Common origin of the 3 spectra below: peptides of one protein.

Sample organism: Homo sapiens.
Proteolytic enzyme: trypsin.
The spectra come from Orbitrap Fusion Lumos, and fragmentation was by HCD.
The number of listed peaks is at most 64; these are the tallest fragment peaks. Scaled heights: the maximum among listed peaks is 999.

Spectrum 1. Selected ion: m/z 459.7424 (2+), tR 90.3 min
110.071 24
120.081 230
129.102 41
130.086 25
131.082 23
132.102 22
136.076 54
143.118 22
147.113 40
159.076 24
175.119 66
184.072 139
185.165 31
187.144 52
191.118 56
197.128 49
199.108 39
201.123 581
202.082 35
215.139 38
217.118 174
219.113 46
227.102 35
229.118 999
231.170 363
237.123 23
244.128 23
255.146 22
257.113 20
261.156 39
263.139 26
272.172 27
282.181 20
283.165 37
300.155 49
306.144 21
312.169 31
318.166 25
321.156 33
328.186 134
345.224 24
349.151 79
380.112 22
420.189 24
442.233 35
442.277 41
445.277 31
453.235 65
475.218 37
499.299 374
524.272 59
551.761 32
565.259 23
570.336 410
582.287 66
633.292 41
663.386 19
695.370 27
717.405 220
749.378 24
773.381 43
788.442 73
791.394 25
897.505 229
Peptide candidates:
  [Carbamyl]-SAFAGLGPR: probable
Peak identities:
175.12  y1
272.17  y2
442.28  y4
499.30  y5
570.34  y6
717.41  y7
788.44  y8
202.08  b2
349.15  b3
420.19  b4
255.15  y2-17
312.17  y3-17
184.07  b2-18
321.16  a3
120.08  immonium F

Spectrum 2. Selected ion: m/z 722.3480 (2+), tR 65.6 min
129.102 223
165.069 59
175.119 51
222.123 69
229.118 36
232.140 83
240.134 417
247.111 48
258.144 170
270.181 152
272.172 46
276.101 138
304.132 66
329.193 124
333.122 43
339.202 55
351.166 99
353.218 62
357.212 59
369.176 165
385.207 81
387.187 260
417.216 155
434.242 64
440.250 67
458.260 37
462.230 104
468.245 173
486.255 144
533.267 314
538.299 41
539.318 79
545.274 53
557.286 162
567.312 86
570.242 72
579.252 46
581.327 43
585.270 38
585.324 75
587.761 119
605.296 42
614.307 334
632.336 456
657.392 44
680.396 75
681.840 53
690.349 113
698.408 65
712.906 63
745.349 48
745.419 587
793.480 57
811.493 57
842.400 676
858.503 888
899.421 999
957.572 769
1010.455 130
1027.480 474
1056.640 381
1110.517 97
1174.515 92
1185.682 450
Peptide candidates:
  LGVM[Oxidation]QGPMGPMGPR: confident
Peak identities:
175.12  y1
272.17  y2
329.19  y3
557.29  y5
614.31  y6
745.35  y7
842.40  y8
899.42  y9
1027.48  y10
1174.52  y11
587.76  y11^2+
270.18  b3
417.22  b4
545.27  b5
1010.46  y10-17
1110.52  y11-64
579.25  y11-17^2+
353.22  b4-64
538.30  b6-64
585.27  b6-17
690.35  parent-64^2+
304.13  int(GVM[Oxidation])
333.12  int(M[Oxidation]QG)

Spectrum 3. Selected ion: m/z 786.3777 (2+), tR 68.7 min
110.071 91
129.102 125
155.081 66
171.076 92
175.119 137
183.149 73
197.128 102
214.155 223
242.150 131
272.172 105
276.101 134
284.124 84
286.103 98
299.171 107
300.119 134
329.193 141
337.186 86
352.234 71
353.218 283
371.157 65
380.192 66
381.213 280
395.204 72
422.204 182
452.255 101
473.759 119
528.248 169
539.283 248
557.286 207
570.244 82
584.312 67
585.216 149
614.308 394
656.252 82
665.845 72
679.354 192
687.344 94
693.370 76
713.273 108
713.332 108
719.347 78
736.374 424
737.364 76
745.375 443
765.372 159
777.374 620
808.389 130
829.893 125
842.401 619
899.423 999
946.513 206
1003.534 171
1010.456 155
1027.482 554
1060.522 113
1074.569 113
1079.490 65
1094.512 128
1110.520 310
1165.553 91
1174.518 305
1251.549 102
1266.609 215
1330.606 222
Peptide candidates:
  QLGVM[Oxidation]QGPMGPMGPR: confident
Peak identities:
175.12  y1
272.17  y2
329.19  y3
557.29  y5
614.31  y6
842.40  y8
899.42  y9
1027.48  y10
1174.52  y11
1330.61  y13
242.15  b2
299.17  b3
1010.46  y10-17
1110.52  y11-64
1266.61  y13-64
381.21  b4-17
528.25  b5-17
713.33  b7-17
1094.51  b11-18
214.16  a2
777.37  parent-18^2+
155.08  int(GP)
276.10  int(M[Oxidation]Q)

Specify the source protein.
Collagen alpha-1(II) chain (COL2A1, P02458).

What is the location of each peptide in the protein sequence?
QLGVMQGPMGPMGPR (195-209), LGVMQGPMGPMGPR (196-209), SAFAGLGPR (1221-1229).

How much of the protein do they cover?
Residues covered: 24; residues in the protein: 1487; coverage: 2%.